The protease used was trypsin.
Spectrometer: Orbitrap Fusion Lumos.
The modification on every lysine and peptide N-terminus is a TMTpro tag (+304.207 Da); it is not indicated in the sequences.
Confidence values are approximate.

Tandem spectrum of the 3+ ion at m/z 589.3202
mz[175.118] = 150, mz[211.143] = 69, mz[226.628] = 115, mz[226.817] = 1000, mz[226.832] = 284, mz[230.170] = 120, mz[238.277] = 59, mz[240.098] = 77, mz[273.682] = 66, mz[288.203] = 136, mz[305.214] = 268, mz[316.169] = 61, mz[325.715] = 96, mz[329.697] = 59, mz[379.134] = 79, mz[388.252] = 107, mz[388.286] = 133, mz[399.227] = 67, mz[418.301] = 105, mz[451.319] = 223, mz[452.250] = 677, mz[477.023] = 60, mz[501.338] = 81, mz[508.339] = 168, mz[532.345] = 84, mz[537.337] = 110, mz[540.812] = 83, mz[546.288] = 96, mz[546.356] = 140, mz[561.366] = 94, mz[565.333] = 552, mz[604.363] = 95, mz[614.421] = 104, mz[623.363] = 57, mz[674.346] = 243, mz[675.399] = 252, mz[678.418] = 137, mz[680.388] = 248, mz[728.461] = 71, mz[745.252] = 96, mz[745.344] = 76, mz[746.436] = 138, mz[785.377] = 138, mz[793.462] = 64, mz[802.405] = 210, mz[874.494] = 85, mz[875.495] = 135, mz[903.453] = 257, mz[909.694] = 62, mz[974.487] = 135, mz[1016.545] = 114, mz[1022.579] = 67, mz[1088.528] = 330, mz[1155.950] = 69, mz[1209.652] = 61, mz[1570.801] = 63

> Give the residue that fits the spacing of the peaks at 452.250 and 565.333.
The match is leucine or isoleucine (L/I): gap 113.083, residue mass 113.084.

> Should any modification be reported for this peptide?
Yes, report oxidation on M1.

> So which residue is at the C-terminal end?
R = arginine.

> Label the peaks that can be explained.
175.118 [y1 +R], 288.203 [y2 +L], 546.288 [y4 +EE], 674.346 [y5 +Q], 802.405 [y6 +Q], 903.453 [y7 +T], 974.487 [y8 +A], 1088.528 [y9 +N], 452.250 [b1 +M[Oxidation]], 565.333 [b2 +L], 678.418 [b3 +I], 785.377 [y6-NH3], 501.338 [b2-CH4SO], 614.421 [b3-CH4SO], 728.461 [b4-CH4SO], 537.337 [a2], 305.214 [whole tag]

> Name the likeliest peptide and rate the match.
1. M[Oxidation]LINATQQEELR - very high, 99%